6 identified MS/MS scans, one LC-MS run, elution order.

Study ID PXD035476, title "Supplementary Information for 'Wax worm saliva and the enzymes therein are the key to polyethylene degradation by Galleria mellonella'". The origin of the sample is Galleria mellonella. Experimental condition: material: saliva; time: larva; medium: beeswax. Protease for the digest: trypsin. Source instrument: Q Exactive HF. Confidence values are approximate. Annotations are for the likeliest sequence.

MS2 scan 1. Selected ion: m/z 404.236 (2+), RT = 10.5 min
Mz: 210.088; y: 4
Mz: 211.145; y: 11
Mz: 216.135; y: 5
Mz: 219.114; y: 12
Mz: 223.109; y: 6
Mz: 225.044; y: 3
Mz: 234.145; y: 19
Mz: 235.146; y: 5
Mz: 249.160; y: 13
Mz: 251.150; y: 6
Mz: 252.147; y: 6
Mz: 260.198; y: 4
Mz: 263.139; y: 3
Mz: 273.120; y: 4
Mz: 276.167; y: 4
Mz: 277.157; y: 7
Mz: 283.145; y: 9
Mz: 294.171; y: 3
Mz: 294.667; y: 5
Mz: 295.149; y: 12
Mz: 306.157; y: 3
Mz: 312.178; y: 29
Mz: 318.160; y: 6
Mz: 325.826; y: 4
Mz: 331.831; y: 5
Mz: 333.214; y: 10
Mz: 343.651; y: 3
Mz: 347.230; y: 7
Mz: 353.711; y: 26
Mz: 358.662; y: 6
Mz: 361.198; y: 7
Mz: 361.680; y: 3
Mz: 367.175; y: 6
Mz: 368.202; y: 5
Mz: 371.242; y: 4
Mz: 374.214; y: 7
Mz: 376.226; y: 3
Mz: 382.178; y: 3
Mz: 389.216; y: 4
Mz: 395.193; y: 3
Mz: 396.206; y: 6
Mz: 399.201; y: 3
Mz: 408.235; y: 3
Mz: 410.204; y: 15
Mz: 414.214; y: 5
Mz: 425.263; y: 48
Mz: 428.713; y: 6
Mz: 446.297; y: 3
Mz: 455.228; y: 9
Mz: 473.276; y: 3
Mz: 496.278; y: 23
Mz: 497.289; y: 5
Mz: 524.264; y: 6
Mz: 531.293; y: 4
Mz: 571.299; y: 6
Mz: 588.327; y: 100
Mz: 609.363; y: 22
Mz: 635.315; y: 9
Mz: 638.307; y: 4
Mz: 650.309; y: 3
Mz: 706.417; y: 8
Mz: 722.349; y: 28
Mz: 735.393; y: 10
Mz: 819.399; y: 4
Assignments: 234.145: y2, 333.214: y3, 496.278: y4, 609.363: y5, 706.417: y6, 353.711: y6^2+, 216.135: y2-18
Best match: TPLYVSK, confident, 98%
PTMs: none
Theoretical neutral mass: 806.4538 Da
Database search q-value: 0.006

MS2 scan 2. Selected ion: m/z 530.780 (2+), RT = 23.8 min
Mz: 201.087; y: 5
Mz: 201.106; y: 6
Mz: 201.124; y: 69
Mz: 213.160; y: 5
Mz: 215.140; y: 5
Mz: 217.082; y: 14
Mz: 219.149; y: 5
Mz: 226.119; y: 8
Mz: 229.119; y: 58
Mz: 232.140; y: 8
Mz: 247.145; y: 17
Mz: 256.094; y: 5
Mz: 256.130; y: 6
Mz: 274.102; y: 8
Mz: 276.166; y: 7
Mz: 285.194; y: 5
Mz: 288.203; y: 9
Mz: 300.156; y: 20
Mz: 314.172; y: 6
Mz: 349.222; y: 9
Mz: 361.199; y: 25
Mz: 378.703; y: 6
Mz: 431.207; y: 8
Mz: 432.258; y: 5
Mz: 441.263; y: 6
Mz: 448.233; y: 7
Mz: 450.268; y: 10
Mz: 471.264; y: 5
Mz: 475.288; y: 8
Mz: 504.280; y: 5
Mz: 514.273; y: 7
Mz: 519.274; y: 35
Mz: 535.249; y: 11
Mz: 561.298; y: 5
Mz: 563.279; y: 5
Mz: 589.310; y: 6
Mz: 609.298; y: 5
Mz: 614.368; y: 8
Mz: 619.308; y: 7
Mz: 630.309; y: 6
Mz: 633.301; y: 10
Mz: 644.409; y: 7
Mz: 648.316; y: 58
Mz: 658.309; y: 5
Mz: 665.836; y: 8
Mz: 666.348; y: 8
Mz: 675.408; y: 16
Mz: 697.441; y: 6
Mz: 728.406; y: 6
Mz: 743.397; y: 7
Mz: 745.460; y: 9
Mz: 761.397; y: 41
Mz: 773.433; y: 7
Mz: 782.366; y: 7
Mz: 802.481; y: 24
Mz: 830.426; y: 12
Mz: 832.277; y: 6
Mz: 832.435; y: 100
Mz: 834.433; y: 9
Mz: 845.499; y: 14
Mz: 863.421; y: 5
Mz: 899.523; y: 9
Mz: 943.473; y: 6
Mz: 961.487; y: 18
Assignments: 288.203: y2, 448.233: y3, 519.274: y4, 648.316: y5, 761.397: y6, 832.435: y7, 961.487: y8, 229.119: b2, 300.156: b3, 431.207: y3-17, 630.309: y5-18, 943.473: y8-18, 201.124: a2, 201.087: int. EA, 314.172: int. EAL
Best match: VEALEAC[Carbamidomethyl]LR, confident, 99%
PTMs: carbamidomethylation on C7
Theoretical neutral mass: 1059.5383 Da
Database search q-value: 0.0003

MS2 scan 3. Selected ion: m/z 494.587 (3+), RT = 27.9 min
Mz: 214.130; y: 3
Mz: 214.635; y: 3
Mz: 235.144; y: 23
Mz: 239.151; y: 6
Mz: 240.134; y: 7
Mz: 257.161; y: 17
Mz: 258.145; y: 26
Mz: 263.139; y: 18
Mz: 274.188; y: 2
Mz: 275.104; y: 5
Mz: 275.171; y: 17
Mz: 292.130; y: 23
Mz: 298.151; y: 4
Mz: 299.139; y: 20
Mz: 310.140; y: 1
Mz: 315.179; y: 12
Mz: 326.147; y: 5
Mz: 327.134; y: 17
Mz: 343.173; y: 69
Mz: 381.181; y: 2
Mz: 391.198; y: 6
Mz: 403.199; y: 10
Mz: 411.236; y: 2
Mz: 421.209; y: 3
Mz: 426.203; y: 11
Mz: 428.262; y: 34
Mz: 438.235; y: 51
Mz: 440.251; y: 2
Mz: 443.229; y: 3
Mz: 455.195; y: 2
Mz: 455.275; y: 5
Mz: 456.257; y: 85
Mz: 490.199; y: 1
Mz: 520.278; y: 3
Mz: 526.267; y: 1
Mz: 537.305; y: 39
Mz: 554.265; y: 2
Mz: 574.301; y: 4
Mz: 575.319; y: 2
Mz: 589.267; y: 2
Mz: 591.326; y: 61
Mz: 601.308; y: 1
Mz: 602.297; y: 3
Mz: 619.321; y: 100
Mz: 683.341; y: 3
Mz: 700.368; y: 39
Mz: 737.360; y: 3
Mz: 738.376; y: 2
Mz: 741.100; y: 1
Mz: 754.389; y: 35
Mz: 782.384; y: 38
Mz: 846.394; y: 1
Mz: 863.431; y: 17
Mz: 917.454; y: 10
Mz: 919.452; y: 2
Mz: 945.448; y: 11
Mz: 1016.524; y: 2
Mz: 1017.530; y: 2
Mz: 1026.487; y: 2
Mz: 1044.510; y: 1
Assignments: 275.171: y2, 438.235: y3, 537.305: y4, 700.368: y5, 863.431: y6, 1026.487: y7, 214.130: b2, 343.173: b3, 456.257: b4, 619.321: b5, 782.384: b6, 945.448: b7, 1044.510: b8, 257.161: y2-18, 258.145: y2-17, 421.209: y3-17, 520.278: y4-17, 683.341: y5-17, 326.147: b3-17, 601.308: b5-18, 602.297: b5-17, 315.179: a3, 428.262: a4, 591.326: a5, 754.389: a6, 917.454: a7, 1016.524: a8, 235.144: int. YV-28, 263.139: int. YV, 292.130: int. YQ, 299.139: int. YY-28, 327.134: int. YY, 391.198: int. VYQ, 426.203: int. YYV, 490.199: int. YYY, 554.265: int. YVYQ, 589.267: int. YYYV, 1017.530: a8 M+1
Best match: RGEIYYYVYQK, confident, 99%
PTMs: none
Theoretical neutral mass: 1480.7351 Da
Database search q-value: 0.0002

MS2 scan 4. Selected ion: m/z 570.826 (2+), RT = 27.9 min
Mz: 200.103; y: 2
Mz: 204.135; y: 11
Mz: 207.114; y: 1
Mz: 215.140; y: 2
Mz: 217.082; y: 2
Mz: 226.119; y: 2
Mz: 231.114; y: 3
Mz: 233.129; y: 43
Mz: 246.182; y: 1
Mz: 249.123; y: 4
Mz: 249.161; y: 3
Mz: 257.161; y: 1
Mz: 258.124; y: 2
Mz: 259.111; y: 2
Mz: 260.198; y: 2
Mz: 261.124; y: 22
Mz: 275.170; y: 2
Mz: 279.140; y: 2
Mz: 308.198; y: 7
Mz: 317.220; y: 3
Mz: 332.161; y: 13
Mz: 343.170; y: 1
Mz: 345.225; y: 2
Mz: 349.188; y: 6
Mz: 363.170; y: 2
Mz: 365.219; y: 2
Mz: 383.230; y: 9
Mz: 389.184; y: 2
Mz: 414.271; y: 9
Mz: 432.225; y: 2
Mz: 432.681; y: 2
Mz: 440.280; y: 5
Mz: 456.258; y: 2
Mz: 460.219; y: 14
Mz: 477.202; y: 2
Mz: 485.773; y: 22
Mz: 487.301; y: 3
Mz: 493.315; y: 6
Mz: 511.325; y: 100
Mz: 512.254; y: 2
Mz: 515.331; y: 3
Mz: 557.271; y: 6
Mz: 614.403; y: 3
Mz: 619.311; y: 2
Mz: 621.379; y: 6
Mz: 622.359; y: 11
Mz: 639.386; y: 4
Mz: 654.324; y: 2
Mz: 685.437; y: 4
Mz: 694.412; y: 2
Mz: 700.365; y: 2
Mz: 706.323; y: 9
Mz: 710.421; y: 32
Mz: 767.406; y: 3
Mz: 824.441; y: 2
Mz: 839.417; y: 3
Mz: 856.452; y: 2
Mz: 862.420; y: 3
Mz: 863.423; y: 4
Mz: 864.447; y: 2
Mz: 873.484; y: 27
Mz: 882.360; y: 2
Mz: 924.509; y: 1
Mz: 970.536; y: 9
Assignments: 204.135: y2, 317.220: y3, 414.271: y4, 511.325: y5, 639.386: y6, 710.421: y7, 873.484: y8, 970.536: y9, 485.773: y9^2+, 824.441: b8, 622.359: y6-17, 856.452: y8-17, 200.103: int. AQ, 226.119: int. QP, 233.129: int. PY-28, 261.124: int. PY, 308.198: int. PPI, 332.161: int. PYA, 363.170: int. YAQ, 365.219: int. PPIG, 460.219: int. PYAQ, 557.271: int. PYAQP, 654.324: int. PYAQPP
Best match: GIPYAQPPIGK, confident, 99%
PTMs: none
Theoretical neutral mass: 1139.6339 Da
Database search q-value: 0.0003

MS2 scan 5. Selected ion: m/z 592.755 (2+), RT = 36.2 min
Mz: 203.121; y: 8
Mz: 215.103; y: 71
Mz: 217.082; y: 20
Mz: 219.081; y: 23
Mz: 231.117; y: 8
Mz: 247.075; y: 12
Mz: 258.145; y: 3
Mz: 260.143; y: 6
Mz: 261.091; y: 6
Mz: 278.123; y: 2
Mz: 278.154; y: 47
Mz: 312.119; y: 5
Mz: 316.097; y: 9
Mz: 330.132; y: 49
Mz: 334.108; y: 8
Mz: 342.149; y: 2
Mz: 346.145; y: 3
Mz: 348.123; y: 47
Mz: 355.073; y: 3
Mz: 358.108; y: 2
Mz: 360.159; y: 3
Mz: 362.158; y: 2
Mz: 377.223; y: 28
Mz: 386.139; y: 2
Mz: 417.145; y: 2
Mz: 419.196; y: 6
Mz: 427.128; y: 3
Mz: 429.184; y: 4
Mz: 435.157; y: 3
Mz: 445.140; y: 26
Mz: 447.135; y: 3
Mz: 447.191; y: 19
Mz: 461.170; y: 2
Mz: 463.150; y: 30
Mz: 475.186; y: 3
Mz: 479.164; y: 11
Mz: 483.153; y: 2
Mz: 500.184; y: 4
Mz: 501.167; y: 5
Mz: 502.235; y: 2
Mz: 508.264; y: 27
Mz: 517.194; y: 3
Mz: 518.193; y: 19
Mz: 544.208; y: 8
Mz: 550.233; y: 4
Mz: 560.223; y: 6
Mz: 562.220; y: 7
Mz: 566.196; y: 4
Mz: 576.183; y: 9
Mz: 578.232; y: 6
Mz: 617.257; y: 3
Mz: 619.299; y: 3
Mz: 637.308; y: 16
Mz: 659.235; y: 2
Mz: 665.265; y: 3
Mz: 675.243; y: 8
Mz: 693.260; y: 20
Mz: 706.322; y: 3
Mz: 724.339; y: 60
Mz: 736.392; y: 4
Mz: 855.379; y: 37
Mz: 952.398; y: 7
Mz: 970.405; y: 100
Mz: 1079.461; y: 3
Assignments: 278.154: y2, 377.223: y3, 508.264: y4, 637.308: y5, 724.339: y6, 855.379: y7, 970.405: y8, 215.103: b2, 330.132: b3, 461.170: b4, 260.143: y2-18, 619.299: y5-18, 706.322: y6-18, 952.398: y8-18, 312.119: b3-18, 659.235: b6-18, 203.121: int. MV-28, 217.082: int. SE, 219.081: int. MS, 231.117: int. MV, 247.075: int. DM, 261.091: int. EM, 316.097: int. DMS-18, 334.108: int. DMS, 342.149: int. EMV-18, 346.145: int. VDM, 348.123: int. MSE, 360.159: int. EMV, 362.158: int. MVM, 447.191: int. SEMV, 463.150: int. DMSE, 479.164: int. MSEM
Best match: DVDMSEMVMK, confident, 99%
PTMs: none
Theoretical neutral mass: 1183.4923 Da
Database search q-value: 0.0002

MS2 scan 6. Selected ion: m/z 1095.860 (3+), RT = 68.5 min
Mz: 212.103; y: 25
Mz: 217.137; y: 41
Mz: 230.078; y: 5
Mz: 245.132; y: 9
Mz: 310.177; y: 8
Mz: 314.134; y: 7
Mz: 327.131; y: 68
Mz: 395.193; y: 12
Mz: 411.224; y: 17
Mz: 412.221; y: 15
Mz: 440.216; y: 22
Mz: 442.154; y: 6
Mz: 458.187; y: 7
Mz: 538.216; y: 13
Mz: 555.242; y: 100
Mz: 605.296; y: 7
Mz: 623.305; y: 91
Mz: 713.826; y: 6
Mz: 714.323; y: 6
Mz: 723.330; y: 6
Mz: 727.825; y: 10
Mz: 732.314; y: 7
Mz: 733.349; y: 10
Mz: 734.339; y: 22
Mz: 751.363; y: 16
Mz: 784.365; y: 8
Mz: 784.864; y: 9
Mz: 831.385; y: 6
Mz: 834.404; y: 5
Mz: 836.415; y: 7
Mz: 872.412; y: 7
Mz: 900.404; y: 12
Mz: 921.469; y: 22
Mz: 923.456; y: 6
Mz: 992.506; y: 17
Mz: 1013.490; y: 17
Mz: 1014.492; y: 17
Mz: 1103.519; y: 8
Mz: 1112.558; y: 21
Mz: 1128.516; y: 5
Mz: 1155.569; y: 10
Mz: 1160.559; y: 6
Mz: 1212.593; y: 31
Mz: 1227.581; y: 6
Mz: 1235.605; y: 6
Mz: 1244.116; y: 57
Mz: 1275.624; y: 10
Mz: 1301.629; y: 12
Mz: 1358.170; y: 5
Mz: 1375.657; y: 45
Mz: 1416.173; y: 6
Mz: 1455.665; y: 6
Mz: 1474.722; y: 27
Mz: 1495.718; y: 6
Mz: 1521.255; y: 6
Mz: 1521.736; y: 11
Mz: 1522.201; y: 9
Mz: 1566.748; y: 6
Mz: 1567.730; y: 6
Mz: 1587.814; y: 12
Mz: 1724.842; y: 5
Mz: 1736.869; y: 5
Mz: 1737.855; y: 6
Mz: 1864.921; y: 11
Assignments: 310.177: y2, 411.224: y3, 623.305: y5, 751.363: y6, 921.469: y8, 992.506: y9, 1155.569: y10, 1212.593: y11, 1375.657: y12, 1474.722: y13, 1587.814: y14, 1103.519: y19^2+, 1244.116: y22^2+, 1301.629: y23^2+, 1358.170: y24^2+, 1014.492: y27^3+, 245.132: b2, 605.296: y5-18, 733.349: y6-18, 734.339: y6-17, 217.137: a2, 212.103: int. PN, 230.078: int. ND, 314.134: int. PDT, 327.131: int. PND, 440.216: int. LPND, 458.187: int. NDLD, 555.242: int. PNDLD
Best match: MLPNDLDPALSFC[Carbamidomethyl]SHLVYGYAGIQPDTYK, confident, 99%
PTMs: carbamidomethylation on C13
Theoretical neutral mass: 3284.5522 Da
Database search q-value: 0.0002